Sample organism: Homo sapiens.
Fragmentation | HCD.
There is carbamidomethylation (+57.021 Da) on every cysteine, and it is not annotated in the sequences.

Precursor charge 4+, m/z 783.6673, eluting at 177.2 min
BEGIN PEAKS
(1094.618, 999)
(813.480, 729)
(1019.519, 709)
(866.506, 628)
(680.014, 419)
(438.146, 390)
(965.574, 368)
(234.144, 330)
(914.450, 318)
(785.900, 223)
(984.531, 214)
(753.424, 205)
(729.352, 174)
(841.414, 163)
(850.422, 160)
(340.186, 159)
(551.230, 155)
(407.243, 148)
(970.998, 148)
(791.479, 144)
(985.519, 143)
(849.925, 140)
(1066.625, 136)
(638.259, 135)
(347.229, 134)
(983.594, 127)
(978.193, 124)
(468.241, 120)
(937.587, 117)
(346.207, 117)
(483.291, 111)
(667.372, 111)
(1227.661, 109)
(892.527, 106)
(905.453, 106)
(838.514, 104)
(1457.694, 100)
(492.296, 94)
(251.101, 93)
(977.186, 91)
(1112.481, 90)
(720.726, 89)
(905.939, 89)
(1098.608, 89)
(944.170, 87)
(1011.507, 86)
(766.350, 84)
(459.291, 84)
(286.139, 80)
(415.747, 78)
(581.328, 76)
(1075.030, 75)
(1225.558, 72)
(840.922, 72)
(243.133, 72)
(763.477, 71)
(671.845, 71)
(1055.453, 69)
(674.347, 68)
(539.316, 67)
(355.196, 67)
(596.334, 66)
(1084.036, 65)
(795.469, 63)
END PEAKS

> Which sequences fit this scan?
TTTPRPVIVEPLEQLDDEDGLPEKLAQK (0.99)

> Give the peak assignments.
346.207: y3; 459.291: y4; 813.480: y7; 407.243: y7^2; 983.594: y9; 492.296: y9^2; 1098.608: y10; 1227.661: y11; 671.845: y12^2; 1457.694: y13; 729.352: y13^2; 785.900: y14^2; 849.925: y15^2; 914.450: y16^2; 970.998: y17^2; 1019.519: y18^2; 680.014: y18^3; 1084.036: y19^2; 977.186: y26^3; 753.424: b7; 866.506: b8; 965.574: b9; 483.291: b9^2; 1094.618: b10; 596.334: b11^2; 1075.030: b19^2; 795.469: y7-H2O; 840.922: y15-H2O^2; 841.414: y15-NH3^2; 905.453: y16-H2O^2; 905.939: y16-NH3^2; 286.139: b3-H2O; 838.514: a8; 1066.625: a10; 243.133: internal LE; 340.186: internal EPL; 355.196: internal PEK; 468.241: internal PLEQ; 539.316: internal PEKLA; 581.328: internal PLEQL; 667.372: internal PEKLAQ; 850.422: y15^2 M+1

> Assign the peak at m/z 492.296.
The ion y9^2 accounts for m/z 492.296: the last 9 residues (GLPEKLAQK), charge 2+.

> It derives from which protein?
Splicing factor, proline- and glutamine-rich (SFPQ, P23246), residues 439 to 466.

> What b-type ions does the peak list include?
b7, b8, b9, b10, b11 and b19.